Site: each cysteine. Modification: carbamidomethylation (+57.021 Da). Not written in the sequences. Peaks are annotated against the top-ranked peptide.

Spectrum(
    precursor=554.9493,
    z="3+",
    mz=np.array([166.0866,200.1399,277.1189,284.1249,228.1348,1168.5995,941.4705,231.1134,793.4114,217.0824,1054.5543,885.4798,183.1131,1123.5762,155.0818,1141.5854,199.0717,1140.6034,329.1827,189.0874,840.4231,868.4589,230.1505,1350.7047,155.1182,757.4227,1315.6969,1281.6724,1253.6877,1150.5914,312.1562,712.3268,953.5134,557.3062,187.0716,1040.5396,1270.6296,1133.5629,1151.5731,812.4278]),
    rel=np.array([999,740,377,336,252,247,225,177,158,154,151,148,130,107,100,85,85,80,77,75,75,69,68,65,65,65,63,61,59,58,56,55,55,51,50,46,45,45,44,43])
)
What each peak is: 155.0818 is internal PG; 166.0866 is y1; 187.0716 is internal GE; 189.0874 is internal SE-CO; 199.0717 is internal SE-H2O; 200.1399 is a2; 217.0824 is internal SE; 228.1348 is b2; 230.1505 is internal TK; 277.1189 is y2-H2O; 284.1249 is internal PGE; 312.1562 is b3-NH3; 329.1827 is b3; 757.4227 is b7; 868.4589 is b8-NH3; 885.4798 is b8; 1140.6034 is a11; 1150.5914 is b11-H2O; 1151.5731 is b11-NH3; 1168.5995 is b11; 1253.6877 is a12; 1281.6724 is b12; 1350.7047 is b13-H2O
Possible identities:
1. NLTKKGDQPGELSEF | near certain
Formula: C72H115N19O26 | Calculated mass: 1661.8261 Da | Bonds covered: 7 of 14 | Protein match: Complex I-B14.7 (nduf-11, Q17512) | Termini: one end was not made by the enzyme | Order not fixed by the main ion series: N1-L2, K4-D7, P9-E11, S13-E14

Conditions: The sample was prepared from Caenorhabditis elegans. Recorded for this sample: strain: syp-4::ha(ie29); gfp::cosa-1(meIs8); genotype: HA-tagged SYP-4, GFP-tagged COSA-1; material: meiotic nuclei from germline; time: young adult (48 hours after L1); medium: peptone-enriched nematode growth medium with E. coli OP50; treatment: bait: anti-HA antibody (SYP-4::HA); extract: anti-HA immunoprecipitation, in-gel digestion. The digest was prepared with chymotrypsin.